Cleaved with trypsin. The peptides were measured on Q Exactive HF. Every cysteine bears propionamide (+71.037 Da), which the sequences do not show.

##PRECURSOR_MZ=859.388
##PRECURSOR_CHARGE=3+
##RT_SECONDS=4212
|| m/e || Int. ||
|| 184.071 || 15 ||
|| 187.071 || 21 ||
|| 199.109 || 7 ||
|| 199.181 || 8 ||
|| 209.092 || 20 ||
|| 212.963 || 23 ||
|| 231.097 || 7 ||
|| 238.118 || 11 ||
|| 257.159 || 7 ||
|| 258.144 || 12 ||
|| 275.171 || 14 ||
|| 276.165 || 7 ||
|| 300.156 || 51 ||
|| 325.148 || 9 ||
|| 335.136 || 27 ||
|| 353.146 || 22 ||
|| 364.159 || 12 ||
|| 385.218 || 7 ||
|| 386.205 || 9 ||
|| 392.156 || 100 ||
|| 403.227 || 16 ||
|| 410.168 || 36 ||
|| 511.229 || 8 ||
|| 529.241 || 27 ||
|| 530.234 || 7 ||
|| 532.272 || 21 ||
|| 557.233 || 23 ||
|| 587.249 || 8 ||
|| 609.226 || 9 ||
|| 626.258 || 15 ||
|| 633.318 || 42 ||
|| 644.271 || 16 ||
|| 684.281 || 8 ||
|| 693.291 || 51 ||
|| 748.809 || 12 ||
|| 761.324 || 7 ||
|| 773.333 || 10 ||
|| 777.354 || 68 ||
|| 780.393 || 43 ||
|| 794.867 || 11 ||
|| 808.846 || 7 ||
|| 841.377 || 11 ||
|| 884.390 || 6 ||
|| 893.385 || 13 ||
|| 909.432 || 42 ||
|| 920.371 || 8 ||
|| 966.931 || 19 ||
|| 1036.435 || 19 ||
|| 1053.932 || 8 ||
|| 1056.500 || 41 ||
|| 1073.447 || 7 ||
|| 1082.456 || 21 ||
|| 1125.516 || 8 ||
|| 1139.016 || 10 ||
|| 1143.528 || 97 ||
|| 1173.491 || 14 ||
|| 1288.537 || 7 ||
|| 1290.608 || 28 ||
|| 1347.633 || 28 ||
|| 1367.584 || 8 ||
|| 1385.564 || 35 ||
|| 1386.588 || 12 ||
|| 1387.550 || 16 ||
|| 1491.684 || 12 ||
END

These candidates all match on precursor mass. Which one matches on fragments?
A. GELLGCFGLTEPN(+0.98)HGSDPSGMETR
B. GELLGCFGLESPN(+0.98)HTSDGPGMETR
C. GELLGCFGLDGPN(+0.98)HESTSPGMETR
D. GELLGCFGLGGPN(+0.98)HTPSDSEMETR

A, GELLGCFGLTEPN(+0.98)HGSDPSGMETR.

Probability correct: 0.95
Interpreted peaks:
187.07 → b2
276.17 → y2
300.16 → b3
587.25 → y11(2+)
609.23 → int PN(+0.98)HGSD
684.28 → y13-H2O(2+)
693.29 → y13(2+)
748.81 → y14-H2O(2+)
777.35 → y7
884.39 → y17-H2O(2+)
893.39 → y17(2+)
966.93 → y18(2+)
1036.44 → y10
1053.93 → y19(2+)
1073.45 → y20-H2O(2+)
1082.46 → y20(2+)
1139.02 → y21(2+)
1173.49 → y11
1288.54 → y12
1367.58 → y13-H2O
1385.56 → y13